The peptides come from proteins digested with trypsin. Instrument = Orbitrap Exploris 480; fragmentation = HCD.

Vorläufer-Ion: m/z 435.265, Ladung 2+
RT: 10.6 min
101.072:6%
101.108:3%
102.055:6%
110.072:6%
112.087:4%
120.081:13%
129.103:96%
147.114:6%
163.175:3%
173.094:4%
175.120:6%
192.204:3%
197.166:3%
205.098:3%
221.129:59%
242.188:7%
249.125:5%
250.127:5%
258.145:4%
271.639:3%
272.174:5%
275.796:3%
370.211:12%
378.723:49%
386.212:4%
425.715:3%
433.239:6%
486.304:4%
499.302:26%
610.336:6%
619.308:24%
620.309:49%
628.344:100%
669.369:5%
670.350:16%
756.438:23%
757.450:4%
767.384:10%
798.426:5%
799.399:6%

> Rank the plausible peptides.
LKEINPR [very high, 99%]

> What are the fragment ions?
y1 175.120, y2 272.174, y3 386.212, y4 499.302, y5 628.344, y6 756.438, y6^2 378.723, b2 242.188, y5-H2O 610.336, y6-NH3^2 370.211, Imm-K 101.108, Imm-E 102.055, Imm-R-NH3 112.087

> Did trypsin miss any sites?
1 missed: after K2.

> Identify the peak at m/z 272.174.
m/z 272.174 is labelled y2, which refers to the last 2 residues (PR), charge 1+.

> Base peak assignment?
Assignment for m/z 628.344: y5, i.e. the last 5 residues (EINPR), charge 1+.